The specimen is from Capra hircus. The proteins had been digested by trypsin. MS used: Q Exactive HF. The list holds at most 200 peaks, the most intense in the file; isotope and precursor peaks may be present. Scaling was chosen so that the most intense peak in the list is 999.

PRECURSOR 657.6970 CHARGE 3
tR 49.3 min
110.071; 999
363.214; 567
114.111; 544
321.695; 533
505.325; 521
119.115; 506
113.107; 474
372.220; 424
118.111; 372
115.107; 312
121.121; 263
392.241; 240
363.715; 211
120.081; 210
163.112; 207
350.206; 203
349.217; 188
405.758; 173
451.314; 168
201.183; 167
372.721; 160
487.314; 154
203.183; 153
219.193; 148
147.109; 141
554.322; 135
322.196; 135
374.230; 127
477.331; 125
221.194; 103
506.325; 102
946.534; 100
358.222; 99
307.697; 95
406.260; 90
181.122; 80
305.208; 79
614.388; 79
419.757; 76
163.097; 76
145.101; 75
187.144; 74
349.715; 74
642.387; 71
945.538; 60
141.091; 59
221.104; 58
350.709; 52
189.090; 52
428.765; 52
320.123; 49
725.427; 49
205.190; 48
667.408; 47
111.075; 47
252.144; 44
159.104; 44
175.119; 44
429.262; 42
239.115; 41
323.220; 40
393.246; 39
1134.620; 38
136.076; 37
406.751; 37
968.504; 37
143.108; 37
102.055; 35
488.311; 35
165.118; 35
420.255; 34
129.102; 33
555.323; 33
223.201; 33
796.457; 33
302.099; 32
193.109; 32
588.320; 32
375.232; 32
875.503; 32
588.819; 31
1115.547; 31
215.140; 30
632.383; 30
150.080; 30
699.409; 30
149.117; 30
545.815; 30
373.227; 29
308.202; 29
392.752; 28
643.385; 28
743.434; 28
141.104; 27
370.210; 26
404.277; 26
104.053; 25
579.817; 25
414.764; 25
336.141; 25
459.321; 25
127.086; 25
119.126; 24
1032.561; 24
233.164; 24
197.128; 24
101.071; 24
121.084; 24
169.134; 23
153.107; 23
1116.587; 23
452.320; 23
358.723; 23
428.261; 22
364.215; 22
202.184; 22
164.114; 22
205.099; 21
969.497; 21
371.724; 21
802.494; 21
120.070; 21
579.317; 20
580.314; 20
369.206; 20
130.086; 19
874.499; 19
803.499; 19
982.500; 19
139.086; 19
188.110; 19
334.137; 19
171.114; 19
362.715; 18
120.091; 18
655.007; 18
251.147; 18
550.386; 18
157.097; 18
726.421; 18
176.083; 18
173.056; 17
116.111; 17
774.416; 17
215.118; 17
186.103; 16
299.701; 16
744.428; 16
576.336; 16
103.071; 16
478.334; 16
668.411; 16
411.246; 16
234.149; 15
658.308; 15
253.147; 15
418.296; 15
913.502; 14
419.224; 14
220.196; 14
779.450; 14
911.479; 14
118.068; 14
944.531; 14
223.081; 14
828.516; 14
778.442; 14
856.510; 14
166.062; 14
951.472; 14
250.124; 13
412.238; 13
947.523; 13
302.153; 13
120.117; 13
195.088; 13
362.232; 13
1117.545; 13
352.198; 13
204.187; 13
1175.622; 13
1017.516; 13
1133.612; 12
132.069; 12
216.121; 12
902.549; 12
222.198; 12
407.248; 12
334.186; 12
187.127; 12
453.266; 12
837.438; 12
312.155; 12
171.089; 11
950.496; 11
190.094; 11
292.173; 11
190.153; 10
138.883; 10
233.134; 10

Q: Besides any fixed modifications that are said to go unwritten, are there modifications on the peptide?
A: Yes. Modification entry: an iTRAQ 8-plex tag on the N-terminus and an iTRAQ 8-plex tag on K12.

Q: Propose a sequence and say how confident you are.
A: [+304.2054]-SLHTLFGDELCK[+304.2054] (0.99)

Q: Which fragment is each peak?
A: y(1) (451.314), y(2) (554.322), y(3) (667.408), y(4) (796.457), y(5) (911.479), y(6) (968.504), y(7) (1115.547), b(1) (392.241), b(2) (505.325), b(3) (642.387), b(3)++ (321.695), b(4) (743.434), b(4)++ (372.220), b(5) (856.510), b(5)++ (428.765), b(8) (1175.622), b(8)++ (588.320), y(4)-H2O (778.442), y(6)-H2O (950.496), y(6)-NH3 (951.472), b(2)-H2O (487.314), b(4)-H2O (725.427), b(4)-H2O++ (363.214), b(5)-H2O++ (419.757), b(8)-H2O++ (579.317), a(2) (477.331), a(3) (614.388), a(5) (828.516), internal GD (173.056), internal TL-CO (187.144), internal TL-H2O (197.128), internal TL (215.140), internal HT-H2O (221.104), internal HT (239.115), internal LH (251.147), internal GDE (302.099), internal FGD (320.123), internal LHT-H2O (334.186), internal LHT (352.198), imm. E (102.055), imm. H (110.071), tag reporter (113.107), tag reporter (114.111), tag reporter (115.107), tag reporter (116.111), tag reporter (118.111), tag reporter (119.115), tag reporter (120.117), tag reporter (121.121), imm. H isotope (111.075), b(3)++ isotope (322.196), b(4)-H2O++ isotope (363.715), b(4)-H2O++ 2nd isotope (364.215), b(4)++ isotope (372.721), b(1) isotope (393.246), b(5)-H2O++ isotope (420.255), y(1) isotope (452.320), a(2) isotope (478.334), b(2) isotope (506.325), y(2) isotope (555.323), b(8)-H2O++ isotope (579.817), b(8)-H2O++ 2nd isotope (580.314), b(8)++ isotope (588.819), b(3) isotope (643.385), y(3) isotope (668.411)

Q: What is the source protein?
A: Albumin (ALB, P02769, Bos taurus), residues 89 to 100 (not unique: other genes encoding it, 3).